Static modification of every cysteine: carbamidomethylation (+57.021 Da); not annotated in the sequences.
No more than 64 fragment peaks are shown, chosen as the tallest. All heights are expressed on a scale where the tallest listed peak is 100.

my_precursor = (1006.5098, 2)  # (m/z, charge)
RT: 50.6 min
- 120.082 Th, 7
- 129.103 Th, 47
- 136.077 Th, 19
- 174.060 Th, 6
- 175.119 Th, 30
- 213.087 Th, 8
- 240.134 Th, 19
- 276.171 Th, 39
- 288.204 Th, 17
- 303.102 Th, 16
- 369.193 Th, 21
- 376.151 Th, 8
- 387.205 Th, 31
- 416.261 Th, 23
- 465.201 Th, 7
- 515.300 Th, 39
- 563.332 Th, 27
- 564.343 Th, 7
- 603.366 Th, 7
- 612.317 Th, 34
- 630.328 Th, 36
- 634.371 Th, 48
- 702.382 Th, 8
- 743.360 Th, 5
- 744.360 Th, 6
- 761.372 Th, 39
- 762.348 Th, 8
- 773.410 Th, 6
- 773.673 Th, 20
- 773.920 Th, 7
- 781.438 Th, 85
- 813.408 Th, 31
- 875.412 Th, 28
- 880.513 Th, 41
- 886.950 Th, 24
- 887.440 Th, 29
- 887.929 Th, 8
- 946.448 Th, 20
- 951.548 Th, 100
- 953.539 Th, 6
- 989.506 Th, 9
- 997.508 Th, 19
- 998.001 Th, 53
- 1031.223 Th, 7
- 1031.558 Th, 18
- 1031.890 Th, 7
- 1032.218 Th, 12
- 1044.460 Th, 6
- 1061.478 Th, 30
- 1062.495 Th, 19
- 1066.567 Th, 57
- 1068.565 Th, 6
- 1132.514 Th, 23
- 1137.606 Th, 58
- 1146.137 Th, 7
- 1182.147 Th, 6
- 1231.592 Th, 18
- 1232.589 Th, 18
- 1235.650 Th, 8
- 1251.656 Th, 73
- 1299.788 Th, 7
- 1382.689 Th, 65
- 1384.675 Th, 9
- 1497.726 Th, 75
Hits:
- [Gln->pyro-Glu]-QKFKDMNADAVFAFQLR | 99%
Modifications: cyclisation to pyroglutamate on the N-terminus; Matched intensity: 79%; Backbone bonds with an ion: 15 of 16; Protein match: Bifunctional 3'-phosphoadenosine 5'-phosphosulfate synthase 1 (PAPSS1, O43252); Organism: Homo sapiens; Neutral mass: 2011.005 Da; Order not fixed by the main ion series: Q1-K2
Peak annotations:
120.082,Imm-F
175.119,y1
240.134,b2
276.171,internal-KF
288.204,y2
369.193,b3-H2O
387.205,b3
416.261,y3
515.300,b4
563.332,y4
612.317,b5-H2O
630.328,b5
634.371,y5
743.360,b6-H2O
761.372,b6
781.438,y6
813.408,y14++
875.412,b7
880.513,y7
886.950,y15++
946.448,b8
951.548,y8
997.508,p-H2O++
998.001,p-NH3++
1044.460,b9-NH3
1061.478,b9
1066.567,y9
1132.514,b10
1137.606,y10
1231.592,b11
1232.589,b11 isotope
1251.656,y11
1382.689,y12
1497.726,y13

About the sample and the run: The material is from Homo sapiens. Digestion: trypsin. MS2 fragmentation method: HCD.